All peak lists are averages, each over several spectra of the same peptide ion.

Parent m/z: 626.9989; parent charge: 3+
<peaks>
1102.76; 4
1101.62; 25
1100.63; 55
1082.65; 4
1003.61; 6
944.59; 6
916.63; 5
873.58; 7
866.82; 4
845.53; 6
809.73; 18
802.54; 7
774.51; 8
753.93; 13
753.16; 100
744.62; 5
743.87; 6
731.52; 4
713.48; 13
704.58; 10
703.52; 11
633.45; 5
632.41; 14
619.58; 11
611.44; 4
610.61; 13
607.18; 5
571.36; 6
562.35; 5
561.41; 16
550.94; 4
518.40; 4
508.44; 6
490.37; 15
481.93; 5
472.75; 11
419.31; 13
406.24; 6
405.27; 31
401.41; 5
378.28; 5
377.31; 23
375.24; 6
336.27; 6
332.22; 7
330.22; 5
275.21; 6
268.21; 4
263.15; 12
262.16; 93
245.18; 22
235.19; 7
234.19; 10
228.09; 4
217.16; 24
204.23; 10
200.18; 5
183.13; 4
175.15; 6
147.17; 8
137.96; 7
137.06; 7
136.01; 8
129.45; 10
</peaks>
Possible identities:
- FNIPGLHPSAAAAAAASGAGK [99%]
Elemental formula: C83H131N25O25
Theoretical neutral mass: 1877.9748 Da
Bonds covered: 17 of 20
Peak assignments: 753.16: y18++ | 262.16: b2 | 1100.63: y14 | 1101.62: y14 M+1 | 245.18: b2-NH3 | 809.73: y19++ | 561.41: y7 | 490.37: y6 | 632.41: y8 | 419.31: y5 | 610.61: y15-H2O++ | 619.58: y15++ | 703.52: y9 | 234.19: a2 | 204.23: y2 | 774.51: y10 | 147.17: y1 | 332.22: y4 | 375.24: b3 | 275.21: y3 | 1003.61: y13 | 845.53: y11 | 916.63: y12 | 633.45: y8 M+1 | 562.35: y7 M+1 | 1082.65: y14-H2O | 550.94: y14++

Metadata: The biological source of the sample is Zea mays. Fragmented using HCD. Fragment tolerance: 0.5 m/z.